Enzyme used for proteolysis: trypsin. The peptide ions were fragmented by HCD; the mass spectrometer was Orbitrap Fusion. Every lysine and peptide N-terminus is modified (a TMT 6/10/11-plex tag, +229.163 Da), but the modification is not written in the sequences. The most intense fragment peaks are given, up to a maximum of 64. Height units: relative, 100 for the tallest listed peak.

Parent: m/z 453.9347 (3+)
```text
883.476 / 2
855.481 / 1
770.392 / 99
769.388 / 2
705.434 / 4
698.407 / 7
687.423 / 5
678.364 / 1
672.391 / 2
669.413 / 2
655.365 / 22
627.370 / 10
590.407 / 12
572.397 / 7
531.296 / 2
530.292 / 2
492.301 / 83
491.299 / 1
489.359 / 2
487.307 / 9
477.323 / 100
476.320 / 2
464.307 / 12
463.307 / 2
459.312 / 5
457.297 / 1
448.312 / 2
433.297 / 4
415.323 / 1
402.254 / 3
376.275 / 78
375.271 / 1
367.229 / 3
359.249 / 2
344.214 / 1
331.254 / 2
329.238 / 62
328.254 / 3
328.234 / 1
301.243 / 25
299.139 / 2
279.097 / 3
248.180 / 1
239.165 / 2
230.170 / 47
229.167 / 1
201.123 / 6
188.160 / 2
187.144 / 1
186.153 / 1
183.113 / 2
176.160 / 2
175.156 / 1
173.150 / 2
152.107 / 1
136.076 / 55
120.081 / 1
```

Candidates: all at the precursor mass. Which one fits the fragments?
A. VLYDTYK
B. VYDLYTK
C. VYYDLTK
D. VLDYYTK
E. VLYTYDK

Candidate C: VYYDLTK.

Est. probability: 0.98
Interpreted peaks:
136.076  imm. Y
230.170  intact tag
239.165  y2(2+)
279.097  internal YD
301.243  a1
329.238  b1
344.214  y4-18(2+)
359.249  y1-17
376.275  y1
459.312  y2-18
464.307  a2
477.323  y2
492.301  b2
572.397  y3-18
590.407  y3
627.370  a3
655.365  b3
687.423  y4-18
705.434  y4
770.392  b4
855.481  a5
883.476  b5